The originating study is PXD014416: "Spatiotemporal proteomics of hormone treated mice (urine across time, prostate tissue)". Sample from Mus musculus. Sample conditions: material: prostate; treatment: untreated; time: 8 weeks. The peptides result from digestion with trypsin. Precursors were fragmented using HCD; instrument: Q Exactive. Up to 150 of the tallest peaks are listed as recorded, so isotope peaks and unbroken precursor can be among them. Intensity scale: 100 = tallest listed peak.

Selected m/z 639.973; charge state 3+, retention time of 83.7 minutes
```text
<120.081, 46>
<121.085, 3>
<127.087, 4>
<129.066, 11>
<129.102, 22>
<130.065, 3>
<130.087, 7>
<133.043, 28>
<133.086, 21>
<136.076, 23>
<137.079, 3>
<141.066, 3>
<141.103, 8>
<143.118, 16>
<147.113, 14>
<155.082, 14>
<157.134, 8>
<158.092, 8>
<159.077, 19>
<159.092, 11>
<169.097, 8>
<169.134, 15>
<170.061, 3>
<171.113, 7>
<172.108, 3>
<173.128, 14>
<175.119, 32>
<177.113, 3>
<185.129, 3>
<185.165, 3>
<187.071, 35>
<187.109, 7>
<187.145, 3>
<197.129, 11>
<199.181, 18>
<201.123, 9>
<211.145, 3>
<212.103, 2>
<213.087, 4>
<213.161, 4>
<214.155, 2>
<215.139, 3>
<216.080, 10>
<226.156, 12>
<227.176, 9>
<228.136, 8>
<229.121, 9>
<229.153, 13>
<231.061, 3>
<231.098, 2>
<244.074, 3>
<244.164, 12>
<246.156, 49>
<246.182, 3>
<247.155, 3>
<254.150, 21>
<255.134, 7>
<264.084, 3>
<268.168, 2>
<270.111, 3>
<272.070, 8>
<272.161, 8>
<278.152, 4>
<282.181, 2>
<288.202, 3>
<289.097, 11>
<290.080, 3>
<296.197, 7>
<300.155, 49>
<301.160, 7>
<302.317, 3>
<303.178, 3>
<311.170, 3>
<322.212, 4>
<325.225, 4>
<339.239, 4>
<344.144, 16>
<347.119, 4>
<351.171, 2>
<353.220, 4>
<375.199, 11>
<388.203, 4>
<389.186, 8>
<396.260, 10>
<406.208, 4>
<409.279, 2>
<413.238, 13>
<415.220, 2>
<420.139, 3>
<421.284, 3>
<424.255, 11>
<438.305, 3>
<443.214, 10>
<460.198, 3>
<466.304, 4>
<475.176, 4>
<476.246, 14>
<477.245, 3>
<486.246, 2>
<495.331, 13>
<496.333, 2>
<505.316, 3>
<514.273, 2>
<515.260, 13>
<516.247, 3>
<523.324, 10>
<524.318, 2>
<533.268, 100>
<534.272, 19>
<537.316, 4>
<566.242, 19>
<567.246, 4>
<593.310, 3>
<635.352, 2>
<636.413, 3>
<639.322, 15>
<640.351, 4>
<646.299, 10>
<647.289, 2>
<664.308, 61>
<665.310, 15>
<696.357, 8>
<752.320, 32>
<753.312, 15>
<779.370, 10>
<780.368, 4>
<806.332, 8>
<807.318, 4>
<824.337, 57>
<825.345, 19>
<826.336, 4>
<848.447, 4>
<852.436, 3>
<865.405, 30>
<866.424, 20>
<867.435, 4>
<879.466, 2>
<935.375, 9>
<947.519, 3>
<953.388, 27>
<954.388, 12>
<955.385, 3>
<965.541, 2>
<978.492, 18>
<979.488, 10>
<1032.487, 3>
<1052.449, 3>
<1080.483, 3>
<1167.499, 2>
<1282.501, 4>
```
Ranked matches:
1) GLGPVVLDDVEC(cam)MGTEAR, probability 99%
PTMs: carbamidomethylation on C12
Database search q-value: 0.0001
From protein: Scavenger receptor cysteine-rich domain-containing protein DMBT1 (Cdcp3, A0A1L1SUH6)
Position in protein: 1540-1557
Fragment annotation:
133.043: Imm-C(cam)
143.118: a2
158.092: y1-NH3
171.113: b2
175.119: y1
228.136: b3
246.156: y2
254.150: internal-GPV
268.168: internal-LGP
296.197: internal-PVV
344.144: internal-LDD
353.220: internal-GPVV
375.199: y3
396.260: a5
409.279: internal-PVVL
424.255: b5
443.214: internal-VLDD
476.246: y4
477.245: y4 iso1
495.331: a6
496.333: a6 iso1
505.316: b6-H2O
515.260: y5-H2O
523.324: b6
533.268: y5
534.272: y5 iso1
636.413: b7
646.299: y6-H2O
664.308: y6
665.310: y6 iso1
806.332: y7-H2O
807.318: y7-NH3
824.337: y7
825.345: y7 iso1
848.447: b9-H2O
865.405: y16-H2O++
935.375: y8-H2O
947.519: b10-H2O
953.388: y8
954.388: y8 iso1
955.385: y8 iso2
1052.449: y9
1282.501: y11